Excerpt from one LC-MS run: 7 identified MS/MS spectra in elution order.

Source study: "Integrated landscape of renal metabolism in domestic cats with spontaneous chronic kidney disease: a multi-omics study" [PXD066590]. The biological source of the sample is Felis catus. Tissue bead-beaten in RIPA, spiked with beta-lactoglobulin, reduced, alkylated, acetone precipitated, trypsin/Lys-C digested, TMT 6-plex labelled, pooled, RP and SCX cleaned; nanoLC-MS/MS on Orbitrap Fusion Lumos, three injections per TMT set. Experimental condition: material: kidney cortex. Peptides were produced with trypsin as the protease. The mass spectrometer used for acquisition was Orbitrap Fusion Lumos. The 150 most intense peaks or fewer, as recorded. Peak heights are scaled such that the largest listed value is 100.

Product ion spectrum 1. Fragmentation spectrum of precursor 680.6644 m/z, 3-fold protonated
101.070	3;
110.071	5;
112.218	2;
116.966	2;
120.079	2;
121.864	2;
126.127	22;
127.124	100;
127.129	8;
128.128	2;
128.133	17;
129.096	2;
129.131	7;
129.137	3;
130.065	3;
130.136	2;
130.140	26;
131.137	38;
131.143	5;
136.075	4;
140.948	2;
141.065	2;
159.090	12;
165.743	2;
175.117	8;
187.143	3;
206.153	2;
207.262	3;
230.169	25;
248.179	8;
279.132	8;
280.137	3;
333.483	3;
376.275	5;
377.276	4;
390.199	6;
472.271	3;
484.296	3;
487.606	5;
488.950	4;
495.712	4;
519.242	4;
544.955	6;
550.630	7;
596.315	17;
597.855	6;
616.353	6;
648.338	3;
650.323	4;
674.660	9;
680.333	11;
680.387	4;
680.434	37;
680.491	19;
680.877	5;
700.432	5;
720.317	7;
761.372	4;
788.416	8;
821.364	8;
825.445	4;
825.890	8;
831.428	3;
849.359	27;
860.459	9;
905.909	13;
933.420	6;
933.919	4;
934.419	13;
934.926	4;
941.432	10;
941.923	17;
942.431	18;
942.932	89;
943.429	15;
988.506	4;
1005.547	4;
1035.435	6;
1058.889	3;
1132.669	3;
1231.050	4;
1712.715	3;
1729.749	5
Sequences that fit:
* [TMT6plex]-C[Carbamidomethyl]ESNEWQC[Carbamidomethyl]ANK[TMT6plex]R (confidence 99%)
Precursor error: -0.2 ppm; Backbone bonds with an ion: 6 of 11; Protein's organism: Felis catus; Stretches of unproven order: S3-N4, Q7-K11
Ion assignments:
175.117 y1 +R
1005.547 y6
596.315 y7++ +W
761.372 y10++ +SNE
825.890 y11++ +E
390.199 b1 +[TMT6plex]-C[Carbamidomethyl]
519.242 b2 +E
720.317 b4 +SN
849.359 b5 +E
1035.435 b6 +W
700.432 y4-NH3
860.459 y5-NH3
988.506 y6-NH3
821.364 a5
674.660 precursor-H2O+++
101.070 immonium Q
159.090 immonium W
230.169 whole tag
126.127 reporter
127.124 reporter
127.129 reporter
128.128 reporter
128.133 reporter
129.131 reporter
129.137 reporter
130.136 reporter
130.140 reporter
131.137 reporter
131.143 reporter

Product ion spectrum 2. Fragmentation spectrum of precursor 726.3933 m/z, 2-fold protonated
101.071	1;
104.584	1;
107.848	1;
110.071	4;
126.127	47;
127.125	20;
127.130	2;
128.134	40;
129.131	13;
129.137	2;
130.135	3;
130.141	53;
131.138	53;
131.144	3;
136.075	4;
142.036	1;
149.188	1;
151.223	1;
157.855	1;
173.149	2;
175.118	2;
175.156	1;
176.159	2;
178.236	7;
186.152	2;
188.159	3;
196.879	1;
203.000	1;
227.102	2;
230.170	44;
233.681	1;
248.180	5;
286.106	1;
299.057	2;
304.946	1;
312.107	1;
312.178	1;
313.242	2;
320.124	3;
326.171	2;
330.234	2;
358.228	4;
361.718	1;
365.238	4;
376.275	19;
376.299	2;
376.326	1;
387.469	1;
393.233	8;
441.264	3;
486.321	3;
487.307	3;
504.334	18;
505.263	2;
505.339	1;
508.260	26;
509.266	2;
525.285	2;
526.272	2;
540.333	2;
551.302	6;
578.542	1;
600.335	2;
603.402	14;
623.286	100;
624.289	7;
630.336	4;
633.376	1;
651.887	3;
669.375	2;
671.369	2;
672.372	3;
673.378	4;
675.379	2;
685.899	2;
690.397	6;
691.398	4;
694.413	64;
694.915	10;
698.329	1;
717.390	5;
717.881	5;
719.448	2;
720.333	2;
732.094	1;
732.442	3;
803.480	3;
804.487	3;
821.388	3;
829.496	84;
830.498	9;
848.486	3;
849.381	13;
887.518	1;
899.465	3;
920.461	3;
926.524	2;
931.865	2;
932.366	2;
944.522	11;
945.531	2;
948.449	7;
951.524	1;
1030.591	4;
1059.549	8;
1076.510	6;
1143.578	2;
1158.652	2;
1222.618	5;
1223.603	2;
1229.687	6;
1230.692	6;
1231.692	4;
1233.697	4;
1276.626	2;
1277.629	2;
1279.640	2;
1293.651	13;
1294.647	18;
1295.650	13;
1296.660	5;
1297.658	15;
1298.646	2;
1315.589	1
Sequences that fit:
* [TMT6plex]-YDDPEVQK[TMT6plex] (confidence 99%)
Precursor error: +0.8 ppm; Backbone bonds with an ion: 7 of 7; Protein's organism: Felis catus; Stretches of unproven order: none
Ion assignments:
376.275 y1 +K[TMT6plex]
504.334 y2 +Q
603.402 y3 +V
732.442 y4 +E
829.496 y5 +P
944.522 y6 +D
1059.549 y7 +D
393.233 b1 +[TMT6plex]-Y
508.260 b2 +D
623.286 b3 +D
720.333 b4 +P
849.381 b5 +E
948.449 b6 +V
1076.510 b7 +Q
486.321 y2-H2O
487.307 y2-NH3
365.238 a1
821.388 a5
920.461 a6
717.390 precursor-H2O++
717.881 precursor-NH3++
227.102 internal-PE
326.171 internal-PEV
101.071 immonium Q
136.075 immonium Y
230.170 whole tag
126.127 reporter
127.125 reporter
127.130 reporter
128.134 reporter
129.131 reporter
129.137 reporter
130.135 reporter
130.141 reporter
131.138 reporter
131.144 reporter
505.339 y2 M+1
509.266 b2 M+1
624.289 b3 M+1
830.498 y5 M+1
945.531 y6 M+1

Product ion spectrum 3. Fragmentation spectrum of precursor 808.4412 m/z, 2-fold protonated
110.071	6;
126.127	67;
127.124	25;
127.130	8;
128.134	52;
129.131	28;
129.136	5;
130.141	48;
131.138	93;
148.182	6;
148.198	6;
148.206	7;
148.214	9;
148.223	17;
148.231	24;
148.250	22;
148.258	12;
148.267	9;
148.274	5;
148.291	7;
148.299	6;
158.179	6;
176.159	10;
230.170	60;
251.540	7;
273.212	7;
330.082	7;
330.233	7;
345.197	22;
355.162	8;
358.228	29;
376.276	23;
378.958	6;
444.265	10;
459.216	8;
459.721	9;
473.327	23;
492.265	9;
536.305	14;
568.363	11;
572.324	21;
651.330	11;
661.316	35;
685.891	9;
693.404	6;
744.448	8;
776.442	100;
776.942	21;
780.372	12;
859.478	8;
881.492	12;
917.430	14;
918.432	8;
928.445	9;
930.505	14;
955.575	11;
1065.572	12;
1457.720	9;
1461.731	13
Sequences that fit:
* [TMT6plex]-DVQVSTAYM[Oxidation]K[TMT6plex] (confidence 90%)
Precursor error: -0.9 ppm; Backbone bonds with an ion: 6 of 9; Protein's organism: Felis catus; Stretches of unproven order: V4-T6, Y8-M9
Ion assignments:
376.276 y1 +K[TMT6plex]
345.197 b1 +[TMT6plex]-D
444.265 b2 +V
572.324 b3 +Q
859.478 b6 +VST
930.505 b7 +A
881.492 y6-CH4SO
776.442 precursor-CH4SO++
230.170 whole tag
126.127 reporter
127.124 reporter
127.130 reporter
128.134 reporter
129.131 reporter
129.136 reporter
130.141 reporter
131.138 reporter
776.942 precursor-CH4SO++ M+1

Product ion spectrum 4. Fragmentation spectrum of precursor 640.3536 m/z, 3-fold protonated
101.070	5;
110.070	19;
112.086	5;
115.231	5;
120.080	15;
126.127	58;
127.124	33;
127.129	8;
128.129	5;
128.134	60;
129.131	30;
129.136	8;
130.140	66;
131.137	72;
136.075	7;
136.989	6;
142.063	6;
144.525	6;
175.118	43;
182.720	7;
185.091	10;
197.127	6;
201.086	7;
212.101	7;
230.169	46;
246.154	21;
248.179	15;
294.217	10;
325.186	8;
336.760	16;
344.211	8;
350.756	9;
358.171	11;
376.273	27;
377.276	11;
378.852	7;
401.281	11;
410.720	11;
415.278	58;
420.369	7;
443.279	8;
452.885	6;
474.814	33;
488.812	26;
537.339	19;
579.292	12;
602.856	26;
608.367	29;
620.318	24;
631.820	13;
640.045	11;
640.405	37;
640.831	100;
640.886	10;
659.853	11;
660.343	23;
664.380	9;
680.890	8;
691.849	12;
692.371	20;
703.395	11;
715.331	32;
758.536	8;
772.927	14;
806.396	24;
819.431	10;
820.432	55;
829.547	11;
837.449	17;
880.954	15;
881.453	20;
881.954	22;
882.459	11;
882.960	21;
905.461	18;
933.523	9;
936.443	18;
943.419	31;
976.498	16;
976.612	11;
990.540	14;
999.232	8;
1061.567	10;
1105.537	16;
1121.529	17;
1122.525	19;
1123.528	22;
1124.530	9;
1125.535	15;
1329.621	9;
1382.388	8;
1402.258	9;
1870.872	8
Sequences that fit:
* [TMT6plex]-K[TMT6plex]IEFPMPNEEAR (confidence 99%)
Precursor error: +0.1 ppm; Backbone bonds with an ion: 9 of 11; Protein's organism: Felis catus; Stretches of unproven order: P7-E9
Ion assignments:
175.118 y1 +R
246.154 y2 +A
715.331 y6
358.171 y6++
943.419 y8 +PM
294.217 b1++ +[TMT6plex]-K[TMT6plex]
350.756 b2++ +I
829.547 b3 +E
415.278 b3++
976.612 b4 +F
488.812 b4++
537.339 b5++ +P
602.856 b6++ +M
772.927 b9++ +PNE
837.449 b10++ +E
112.086 immonium R-NH3
120.080 immonium F
230.169 whole tag
126.127 reporter
127.124 reporter
127.129 reporter
128.129 reporter
128.134 reporter
129.131 reporter
129.136 reporter
130.140 reporter
131.137 reporter

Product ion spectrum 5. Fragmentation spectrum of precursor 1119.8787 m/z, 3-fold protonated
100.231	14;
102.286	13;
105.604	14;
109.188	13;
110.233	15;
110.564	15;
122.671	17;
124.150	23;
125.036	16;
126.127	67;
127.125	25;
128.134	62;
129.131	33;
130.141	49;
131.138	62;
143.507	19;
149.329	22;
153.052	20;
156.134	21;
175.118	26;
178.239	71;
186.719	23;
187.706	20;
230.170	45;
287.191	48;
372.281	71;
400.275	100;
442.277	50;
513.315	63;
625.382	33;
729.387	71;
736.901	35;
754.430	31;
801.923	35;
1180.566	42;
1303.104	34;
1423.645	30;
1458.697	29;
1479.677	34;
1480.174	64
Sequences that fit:
* [TMT6plex]-GLPQEEDEELEEEEAAK[TMT6plex]EDSEAPGIR (confidence 90%)
Precursor error: -0.2 ppm; Backbone bonds with an ion: 10 of 25; Protein's organism: Felis catus; Stretches of unproven order: P3-Q4, E6-D7, E8-E14, A15-D19, S20-E21, P23-I25
Ion assignments:
175.118 y1 +R
442.277 y4 +PGI
513.315 y5 +A
729.387 y7 +SE
736.901 y12++
1180.566 y19++
1479.677 y24++
287.191 b1 +[TMT6plex]-G
400.275 b2 +L
625.382 b4 +PQ
754.430 b5 +E
372.281 a2
230.170 whole tag
126.127 reporter
127.125 reporter
128.134 reporter
129.131 reporter
130.141 reporter
131.138 reporter
1480.174 y24++ M+1

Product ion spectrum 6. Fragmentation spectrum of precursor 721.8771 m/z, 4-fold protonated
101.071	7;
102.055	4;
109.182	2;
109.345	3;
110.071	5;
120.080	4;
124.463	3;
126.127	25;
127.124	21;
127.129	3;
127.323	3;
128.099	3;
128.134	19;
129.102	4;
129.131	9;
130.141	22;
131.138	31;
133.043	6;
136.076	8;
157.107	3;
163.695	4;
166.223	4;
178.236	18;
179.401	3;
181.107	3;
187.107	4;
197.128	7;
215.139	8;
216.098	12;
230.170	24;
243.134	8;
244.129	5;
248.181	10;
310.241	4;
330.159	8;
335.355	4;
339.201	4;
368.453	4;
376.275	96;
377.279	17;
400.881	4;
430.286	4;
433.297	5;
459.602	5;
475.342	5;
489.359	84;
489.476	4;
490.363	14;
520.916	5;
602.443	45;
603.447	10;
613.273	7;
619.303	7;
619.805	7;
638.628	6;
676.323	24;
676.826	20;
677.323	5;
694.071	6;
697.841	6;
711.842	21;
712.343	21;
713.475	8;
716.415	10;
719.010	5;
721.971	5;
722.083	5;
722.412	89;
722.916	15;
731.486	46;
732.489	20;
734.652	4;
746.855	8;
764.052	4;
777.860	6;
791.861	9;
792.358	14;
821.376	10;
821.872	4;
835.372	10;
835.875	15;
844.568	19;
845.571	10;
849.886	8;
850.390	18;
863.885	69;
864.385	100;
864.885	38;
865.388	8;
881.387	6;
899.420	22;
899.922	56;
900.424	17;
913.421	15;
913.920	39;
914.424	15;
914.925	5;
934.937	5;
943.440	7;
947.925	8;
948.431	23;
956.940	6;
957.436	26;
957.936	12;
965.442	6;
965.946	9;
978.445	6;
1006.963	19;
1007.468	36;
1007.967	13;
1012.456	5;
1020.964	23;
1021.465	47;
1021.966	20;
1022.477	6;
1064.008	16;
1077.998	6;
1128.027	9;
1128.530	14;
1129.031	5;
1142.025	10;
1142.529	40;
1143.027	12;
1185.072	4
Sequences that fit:
* [Acetyl]-MRPGEERPLEGGAC[Carbamidomethyl]SGVSQLELLK[TMT6plex] (confidence 99%)
Precursor error: +0.3 ppm; Backbone bonds with an ion: 15 of 23; Protein's organism: Felis catus; Stretches of unproven order: M1-R2, P3-E5, E6-E10
Ion assignments:
376.275 y1 +K[TMT6plex]
489.359 y2 +L
602.443 y3 +L
731.486 y4 +E
844.568 y5 +L
330.159 b2 +[Acetyl]-MR
613.273 b5 +PGE
619.303 b10++
676.323 b12++ +GG
711.842 b13++ +A
791.861 b14++ +C[Carbamidomethyl]
835.372 b15++ +S
863.885 b16++ +G
913.421 b17++ +V
956.940 b18++ +S
1020.964 b19++ +Q
1142.025 b21++ +LE
713.475 y4-H2O
881.387 b7-NH3
978.445 b8-NH3
947.925 b18-H2O++
1012.456 b19-NH3++
187.107 internal-VS
215.139 internal-LE-CO
216.098 internal-SQ
243.134 internal-LE
244.129 internal-SGV
101.071 immonium Q
102.055 immonium E
133.043 immonium C(cam)
230.170 whole tag
126.127 reporter
127.124 reporter
127.129 reporter
128.134 reporter
129.131 reporter
130.141 reporter
131.138 reporter
377.279 y1 M+1
490.363 y2 M+1
603.447 y3 M+1
619.805 b10++ M+1
676.826 b12++ M+1
677.323 b12++ M+2
712.343 b13++ M+1
732.489 y4 M+1
792.358 b14++ M+1
835.875 b15++ M+1
845.571 y5 M+1
864.385 b16++ M+1
864.885 b16++ M+2
865.388 b16++ M+3
1021.465 b19++ M+1
1021.966 b19++ M+2

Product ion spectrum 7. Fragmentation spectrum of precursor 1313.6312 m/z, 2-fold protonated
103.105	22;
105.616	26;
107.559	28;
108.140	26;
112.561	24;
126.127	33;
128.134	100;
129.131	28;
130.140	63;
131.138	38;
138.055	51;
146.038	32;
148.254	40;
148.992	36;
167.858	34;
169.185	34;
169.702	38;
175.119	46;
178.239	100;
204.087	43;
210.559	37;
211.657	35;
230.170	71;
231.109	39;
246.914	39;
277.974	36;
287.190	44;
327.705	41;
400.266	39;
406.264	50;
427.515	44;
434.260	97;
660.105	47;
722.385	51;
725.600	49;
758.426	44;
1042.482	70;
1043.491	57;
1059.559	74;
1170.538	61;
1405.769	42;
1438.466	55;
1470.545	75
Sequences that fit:
* [TMT6plex]-GFVGC[Carbamidomethyl]EYQPQGDTAEGLNWLR (confidence 90%)
Precursor error: -0.2 ppm; Backbone bonds with an ion: 7 of 20; Protein's organism: Felis catus; Stretches of unproven order: V3-Y7, P9-D12, T13-E15, G16-L20
Ion assignments:
175.119 y1 +R
758.426 y6
1059.559 y9 +TAE
287.190 b1 +[TMT6plex]-G
434.260 b2 +F
1042.482 b7
1170.538 b8 +Q
406.264 a2
230.170 whole tag
126.127 reporter
128.134 reporter
129.131 reporter
130.140 reporter
131.138 reporter
1043.491 b7 M+1